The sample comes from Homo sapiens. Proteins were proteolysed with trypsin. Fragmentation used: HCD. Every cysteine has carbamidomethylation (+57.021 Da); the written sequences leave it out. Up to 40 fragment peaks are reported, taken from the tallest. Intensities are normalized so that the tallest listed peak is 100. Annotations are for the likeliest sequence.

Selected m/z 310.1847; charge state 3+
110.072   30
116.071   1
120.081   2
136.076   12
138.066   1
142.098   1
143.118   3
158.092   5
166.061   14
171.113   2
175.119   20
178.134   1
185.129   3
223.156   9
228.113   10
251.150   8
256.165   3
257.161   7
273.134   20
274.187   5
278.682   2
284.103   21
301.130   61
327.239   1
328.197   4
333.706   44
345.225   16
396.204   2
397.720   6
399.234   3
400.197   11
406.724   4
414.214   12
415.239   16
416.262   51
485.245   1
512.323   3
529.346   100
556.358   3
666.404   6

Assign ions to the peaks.
y(1) +R (175.119); y(2) +V (274.187); y(3) +A (345.225); y(4) +A (416.262); y(5) +L (529.346); y(6) +H (666.404); y(6)^2 (333.706); y(7)^2 +Y (415.239); b(3) +VYH (400.197); y(1)-NH3 (158.092); y(2)-NH3 (257.161); y(3)-NH3 (328.197); y(4)-NH3 (399.234); y(5)-NH3 (512.323); y(7)-NH3^2 (406.724); int(AV-CO) (143.118); int(AV) (171.113); int(LA) (185.129); int(HL-CO) (223.156); int(HL) (251.150); int(LAA) (256.165); int(YH-CO) (273.134); int(YH) (301.130); int(YHL) (414.214); H immonium (110.072); Y immonium (136.076)

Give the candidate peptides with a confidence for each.
VYHLAAVR
Confidence: almost certain, 99%

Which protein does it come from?
Retinoblastoma-like protein 2 (RBL2, Q08999), residues 843 to 850.

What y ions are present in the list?
y1, y2, y3, y4, y5, y6 and y7.